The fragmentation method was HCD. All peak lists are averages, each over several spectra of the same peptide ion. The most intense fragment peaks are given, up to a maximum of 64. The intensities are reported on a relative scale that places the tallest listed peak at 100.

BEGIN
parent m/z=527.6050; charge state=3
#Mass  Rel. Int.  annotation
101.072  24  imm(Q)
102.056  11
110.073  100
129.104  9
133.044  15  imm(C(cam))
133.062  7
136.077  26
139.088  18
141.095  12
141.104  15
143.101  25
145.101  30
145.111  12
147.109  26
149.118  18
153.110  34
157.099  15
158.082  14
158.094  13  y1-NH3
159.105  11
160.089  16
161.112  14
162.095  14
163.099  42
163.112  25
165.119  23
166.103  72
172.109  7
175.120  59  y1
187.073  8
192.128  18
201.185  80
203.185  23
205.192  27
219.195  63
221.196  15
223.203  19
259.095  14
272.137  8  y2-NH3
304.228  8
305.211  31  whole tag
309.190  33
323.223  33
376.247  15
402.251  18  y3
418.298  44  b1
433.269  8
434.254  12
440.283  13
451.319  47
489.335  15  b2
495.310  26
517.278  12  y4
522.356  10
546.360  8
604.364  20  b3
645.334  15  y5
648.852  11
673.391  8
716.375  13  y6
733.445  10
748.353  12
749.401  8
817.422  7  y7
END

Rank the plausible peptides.
(+304.21)-LADC(+57.02)TAQDLNR
Conf.: 0.99
Close rivals: none

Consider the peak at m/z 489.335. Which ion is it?
Identity of m/z 489.335: b2 - the first 2 residues (LA), charge 1+.

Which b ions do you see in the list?
b1, b2 and b3.

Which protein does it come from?
DNA topoisomerase 4 subunit B (parE, P20083), residues 401 to 411.